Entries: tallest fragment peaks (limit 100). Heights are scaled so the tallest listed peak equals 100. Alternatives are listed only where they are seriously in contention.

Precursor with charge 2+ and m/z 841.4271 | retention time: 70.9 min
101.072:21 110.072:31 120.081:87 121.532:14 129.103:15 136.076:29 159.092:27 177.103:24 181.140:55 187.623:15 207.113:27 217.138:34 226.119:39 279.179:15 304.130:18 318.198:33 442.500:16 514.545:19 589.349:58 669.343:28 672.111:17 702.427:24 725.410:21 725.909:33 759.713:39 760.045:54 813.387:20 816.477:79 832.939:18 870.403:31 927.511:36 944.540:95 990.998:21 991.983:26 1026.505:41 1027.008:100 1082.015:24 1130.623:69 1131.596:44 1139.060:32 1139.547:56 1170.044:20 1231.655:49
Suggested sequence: FSSETWQNLGTLHR(+6)
ID confidence: almost certain, 99%
Elemental formula: C68[13C]6H110N22O23; Theoretical neutral mass: 1680.8315 Da; Error: +4.8 ppm; Matched intensity: 46%; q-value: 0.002; From protein: Putative protein-lysine deacylase ABHD14B (ABHD14B, Q96IU4); Taxon: Homo sapiens; Measured neutral mass: 1680.840 Da; Order taken from the database: F1-E4, G10-L12
Identified fragments:
101.072	immonium Q
110.072	immonium H
120.081	immonium F
159.092	immonium W
181.140	y1
207.113	a2
304.130	b3-H2O
318.198	y2
589.349	y5
702.427	y6
816.477	y7
927.511	y8-NH3
944.540	y8
1130.623	y9
1231.655	y10

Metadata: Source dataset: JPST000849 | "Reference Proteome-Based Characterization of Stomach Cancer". Sample source (organism): Homo sapiens. Digestion protease: trypsin. The mass spectrometer used was Q Exactive, with HCD as the fragmentation method.